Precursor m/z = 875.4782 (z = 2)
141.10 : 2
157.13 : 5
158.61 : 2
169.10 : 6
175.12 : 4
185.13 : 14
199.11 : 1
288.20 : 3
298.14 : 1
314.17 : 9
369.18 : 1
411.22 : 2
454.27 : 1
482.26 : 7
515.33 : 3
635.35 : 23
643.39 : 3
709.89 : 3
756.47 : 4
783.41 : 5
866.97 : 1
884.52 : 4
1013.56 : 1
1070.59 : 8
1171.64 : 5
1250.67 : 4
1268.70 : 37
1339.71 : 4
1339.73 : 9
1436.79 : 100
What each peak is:
141.10 int PA-CO
157.13 a2
169.10 int PA
175.12 y1
185.13 b2
199.11 int PT
288.20 y2
298.14 int AEP
314.17 b3
369.18 int AEPA
411.22 b4
454.27 a5
482.26 b5
515.33 y4
643.39 y5
709.89 y13-H2O^2+
756.47 y6
783.41 y14^2+
866.97 prec-NH3^2+
884.52 y7
1013.56 y8
1070.59 y9
1171.64 y10
1250.67 y11-H2O
1268.70 y11
1339.73 y12
1436.79 y13
Peptide call: LAEPAPTGEQLQNILR (confidence 0.99)
Mods: none | Formula: C76H128N22O25 | Precursor mass error: -0.1 ppm | Bonds covered: 13 of 15 | Taxon: Escherichia coli | Order not fixed by the main ion series: L1-A2, N13-I14

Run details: Organism(s): Escherichia coli. The sample: strain: chi1488 (minicell-producing); material: minicells (cell poles); extract: anti-GFP pull-down of MS2-GFP-bound RNA, on-bead tryptic digest. Proteins were subjected to digestion with trypsin. Spectra from Q Exactive Plus. Charge deconvolution was applied to those fragments whose charge was readable.